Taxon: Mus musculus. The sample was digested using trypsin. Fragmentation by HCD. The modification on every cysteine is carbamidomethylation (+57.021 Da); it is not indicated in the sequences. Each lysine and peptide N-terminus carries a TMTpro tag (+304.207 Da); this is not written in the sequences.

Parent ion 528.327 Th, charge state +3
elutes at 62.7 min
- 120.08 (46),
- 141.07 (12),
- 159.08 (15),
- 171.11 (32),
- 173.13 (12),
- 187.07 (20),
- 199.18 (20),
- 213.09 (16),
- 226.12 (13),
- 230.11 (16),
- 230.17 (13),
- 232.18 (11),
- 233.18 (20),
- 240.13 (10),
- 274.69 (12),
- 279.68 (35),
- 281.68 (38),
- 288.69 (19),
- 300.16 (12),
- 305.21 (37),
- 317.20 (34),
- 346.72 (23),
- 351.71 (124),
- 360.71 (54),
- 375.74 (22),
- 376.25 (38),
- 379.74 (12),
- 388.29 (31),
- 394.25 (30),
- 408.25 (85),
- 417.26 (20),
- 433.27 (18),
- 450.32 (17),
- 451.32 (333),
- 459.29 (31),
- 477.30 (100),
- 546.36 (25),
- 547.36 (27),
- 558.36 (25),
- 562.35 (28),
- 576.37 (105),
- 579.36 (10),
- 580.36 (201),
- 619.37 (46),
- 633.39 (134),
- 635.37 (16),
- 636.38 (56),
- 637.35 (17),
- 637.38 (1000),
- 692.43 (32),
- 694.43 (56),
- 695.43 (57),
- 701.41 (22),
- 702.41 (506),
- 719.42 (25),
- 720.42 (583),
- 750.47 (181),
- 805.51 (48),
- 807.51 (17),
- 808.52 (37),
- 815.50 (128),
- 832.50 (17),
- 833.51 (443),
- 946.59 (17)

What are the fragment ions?
- y1 +K, 451.32
- y2 +E, 580.36
- y3 +G, 637.38
- y4 +L, 750.47
- y4(2+), 375.74
- b1 +A, 376.25
- b2 +T, 477.30
- b3 +V, 576.37
- b4 +G, 633.39
- b5 +S, 720.42
- b6 +L, 833.51
- b7 +L, 946.59
- y2-18, 562.35
- y2-18(2+), 281.68
- y3-18, 619.37
- b2-18, 459.29
- b3-18, 558.36
- b5-18, 702.41
- b6-18, 815.50
- a5, 692.43
- a6, 805.51
- internal-GE-28, 159.08
- internal-LG, 171.11
- internal-GE, 187.07
- internal-LGE, 300.16
- whole tag, 305.21

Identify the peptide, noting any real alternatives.
ATVGSLLGEK
Conf.: 99%
Other possibilities: n/a

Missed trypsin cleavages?
Missed cleavages: none.

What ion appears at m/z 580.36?
m/z 580.36 is labelled y2, which refers to the last 2 residues (EK), charge 1+.